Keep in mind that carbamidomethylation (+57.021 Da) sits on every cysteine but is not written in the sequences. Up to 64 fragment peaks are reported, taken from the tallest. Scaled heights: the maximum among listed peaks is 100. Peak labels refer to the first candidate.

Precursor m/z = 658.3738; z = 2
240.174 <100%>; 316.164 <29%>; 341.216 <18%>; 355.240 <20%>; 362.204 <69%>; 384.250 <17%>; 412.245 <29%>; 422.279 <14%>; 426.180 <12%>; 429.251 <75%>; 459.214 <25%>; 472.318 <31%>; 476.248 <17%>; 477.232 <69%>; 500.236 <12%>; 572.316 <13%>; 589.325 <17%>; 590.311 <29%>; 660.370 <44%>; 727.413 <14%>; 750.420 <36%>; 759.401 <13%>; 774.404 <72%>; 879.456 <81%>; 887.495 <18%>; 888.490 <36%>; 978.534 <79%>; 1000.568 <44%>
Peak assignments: y4+ 362.204; y5+ 476.248; y6+ 589.325; y7+ 660.370; y8+ 774.404; y9+ 887.495; y10+ 1000.568; b2+ 316.164; b3+ 429.251; b6+ 727.413; y5-NH3+ 459.214; b7-NH3++ 412.245; int. IIN 341.216
Best candidate: K(prop)MIINALNSGAK 85%
Modifications: propionylation on K1 | Monoisotopic mass: 1314.7330 Da | Error: +0.1 ppm | Intensity explained: 46% | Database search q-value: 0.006

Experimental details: Protein digestion was performed with trypsin.